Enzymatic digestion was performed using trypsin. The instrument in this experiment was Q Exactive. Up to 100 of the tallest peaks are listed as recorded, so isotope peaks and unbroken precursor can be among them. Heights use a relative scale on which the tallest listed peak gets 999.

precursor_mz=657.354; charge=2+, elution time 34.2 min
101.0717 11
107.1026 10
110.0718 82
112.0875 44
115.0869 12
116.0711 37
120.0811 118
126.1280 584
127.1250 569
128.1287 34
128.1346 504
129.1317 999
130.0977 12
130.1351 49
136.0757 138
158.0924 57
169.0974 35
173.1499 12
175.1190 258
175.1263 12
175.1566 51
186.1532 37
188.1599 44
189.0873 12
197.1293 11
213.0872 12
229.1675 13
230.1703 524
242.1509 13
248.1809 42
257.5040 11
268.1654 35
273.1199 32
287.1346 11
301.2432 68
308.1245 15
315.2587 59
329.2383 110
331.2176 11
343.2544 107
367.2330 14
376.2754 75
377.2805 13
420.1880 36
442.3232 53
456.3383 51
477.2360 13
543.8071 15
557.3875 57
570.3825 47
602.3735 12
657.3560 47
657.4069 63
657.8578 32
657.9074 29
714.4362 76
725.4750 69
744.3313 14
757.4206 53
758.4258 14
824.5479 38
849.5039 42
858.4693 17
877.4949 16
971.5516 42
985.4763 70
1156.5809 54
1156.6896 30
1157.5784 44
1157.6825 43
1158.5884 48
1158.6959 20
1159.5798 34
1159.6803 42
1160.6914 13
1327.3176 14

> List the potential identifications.
[TMT6plex]-VLQSGYFDR
Est. probability: 0.99

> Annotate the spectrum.
101.0717 is Imm-Q, 112.0875 is Imm-R-NH3, 120.0811 is Imm-F, 126.1280 is tag reporter, 127.1250 is tag reporter, 128.1287 is tag reporter, 128.1346 is tag reporter, 129.1317 is tag reporter, 130.1351 is tag reporter, 136.0757 is Imm-Y, 158.0924 is y1-NH3, 175.1190 is y1, 230.1703 is tag ion, 273.1199 is y2-NH3, 301.2432 is a1, 308.1245 is internal SGY, 329.2383 is b1, 420.1880 is y3-NH3, 442.3232 is b2, 570.3825 is b3, 657.3560 is precursor(2+), 657.8578 is precursor(2+)+i, 714.4362 is b5, 744.3313 is y6, 849.5039 is a6, 877.4949 is b6, 985.4763 is y8
Likely interfering peptide: [TMT6plex]-LITPAVVSER, 2+, precursor 657.40. Ions: 456.3383 is b2, 557.3875 is b3, 725.4750 is b5, 757.4206 is y7, 824.5479 is b6, 858.4693 is y8, 971.5516 is y9